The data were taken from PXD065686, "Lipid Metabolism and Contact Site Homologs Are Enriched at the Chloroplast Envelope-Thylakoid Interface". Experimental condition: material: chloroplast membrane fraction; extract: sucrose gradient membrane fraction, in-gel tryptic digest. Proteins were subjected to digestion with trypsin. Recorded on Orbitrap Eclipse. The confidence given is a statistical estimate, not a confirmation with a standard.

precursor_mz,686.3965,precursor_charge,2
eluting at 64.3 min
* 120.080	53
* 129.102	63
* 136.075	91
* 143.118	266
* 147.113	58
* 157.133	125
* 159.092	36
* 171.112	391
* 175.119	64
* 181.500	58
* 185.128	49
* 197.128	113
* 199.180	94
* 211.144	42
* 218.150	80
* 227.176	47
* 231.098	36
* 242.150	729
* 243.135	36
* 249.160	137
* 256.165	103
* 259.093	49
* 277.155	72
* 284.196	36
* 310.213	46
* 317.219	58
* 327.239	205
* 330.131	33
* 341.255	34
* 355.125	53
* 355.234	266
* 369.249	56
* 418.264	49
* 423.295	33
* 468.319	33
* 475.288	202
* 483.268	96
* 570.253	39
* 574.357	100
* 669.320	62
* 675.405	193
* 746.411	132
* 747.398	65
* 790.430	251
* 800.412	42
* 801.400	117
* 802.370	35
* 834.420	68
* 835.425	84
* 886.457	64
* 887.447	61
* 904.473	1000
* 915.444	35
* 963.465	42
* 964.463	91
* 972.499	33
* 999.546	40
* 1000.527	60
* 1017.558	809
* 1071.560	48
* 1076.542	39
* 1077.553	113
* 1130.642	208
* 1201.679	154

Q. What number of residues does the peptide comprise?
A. Residue count: 14.

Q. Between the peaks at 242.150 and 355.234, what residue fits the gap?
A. Observed 113.084, residue mass 113.084, matched to leucine or isoleucine (L/I).

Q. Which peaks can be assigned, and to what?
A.
147.113  y(1)
218.150  y(2)
317.219  y(3)
418.264  y(4)
475.288  y(5)
574.357  y(6)
675.405  y(7)
790.430  y(8)
904.473  y(9)
1017.558  y(10)
1130.642  y(11)
1201.679  y(12)
171.112  b(2)
242.150  b(3)
355.234  b(4)
468.319  b(5)
129.102  y(1)-H2O
886.457  y(9)-H2O
887.447  y(9)-NH3
999.546  y(10)-H2O
1000.527  y(10)-NH3
143.118  a(2)
327.239  a(4)
157.133  internal AL-CO
185.128  internal AL
199.180  internal LI-CO
227.176  internal LI
256.165  internal AAL
369.249  internal AALI

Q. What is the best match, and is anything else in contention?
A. VAALINDTVGTVAK (0.99)

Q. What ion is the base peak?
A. m/z 904.473 is identified as y(9), representing the last 9 residues (NDTVGTVAK), charge 1+.